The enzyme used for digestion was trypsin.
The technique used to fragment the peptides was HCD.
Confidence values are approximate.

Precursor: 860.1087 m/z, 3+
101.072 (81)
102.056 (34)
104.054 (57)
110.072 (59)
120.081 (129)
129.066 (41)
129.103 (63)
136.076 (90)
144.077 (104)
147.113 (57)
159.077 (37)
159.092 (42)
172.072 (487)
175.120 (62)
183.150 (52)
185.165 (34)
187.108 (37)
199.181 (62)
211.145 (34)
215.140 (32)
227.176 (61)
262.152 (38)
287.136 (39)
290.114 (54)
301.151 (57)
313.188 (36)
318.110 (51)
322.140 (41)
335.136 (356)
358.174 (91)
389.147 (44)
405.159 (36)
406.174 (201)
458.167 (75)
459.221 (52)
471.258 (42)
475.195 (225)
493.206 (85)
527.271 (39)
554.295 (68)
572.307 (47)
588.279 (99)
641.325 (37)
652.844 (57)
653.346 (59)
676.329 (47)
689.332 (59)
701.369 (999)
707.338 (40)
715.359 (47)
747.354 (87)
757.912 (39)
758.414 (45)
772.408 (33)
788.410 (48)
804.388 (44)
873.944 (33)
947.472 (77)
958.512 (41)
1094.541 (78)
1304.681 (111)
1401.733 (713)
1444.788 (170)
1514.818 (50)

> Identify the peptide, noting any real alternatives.
(+43.01)-QYASLTGTQALPPLFSLGYHQSR (confidence 0.99)

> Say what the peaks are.
101.072: imm. Q; 110.072: imm. H; 120.081: imm. F; 136.076: imm. Y; 144.077: a1; 159.077: AS internal; 172.072: b1; 175.120: y1; 183.150: LP-CO internal; 211.145: LP internal; 215.140: LT internal; 262.152: y2; 287.136: GTQ internal; 301.151: TQA internal; 313.188: QAL internal; 318.110: b2-NH3; 322.140: YAS internal; 335.136: b2; 358.174: GTQA internal; 389.147: b3-NH3; 406.174: b3; 475.195: b4-H2O; 493.206: b4; 527.271: y4; 588.279: b5-H2O; 652.844: y11++; 653.346: y11++ 13C; 689.332: b6-H2O; 701.369: y12++; 707.338: b6; 747.354: y6; 757.912: y13++; 758.414: y13++ 13C; 947.472: y8; 1094.541: y9; 1304.681: y11; 1401.733: y12; 1514.818: y13

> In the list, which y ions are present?
y1, y2, y4, y6, y8, y9, y11, y12 and y13.

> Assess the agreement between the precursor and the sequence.
Referenced to the computed m/z of 860.1065, the error is +2.6 ppm.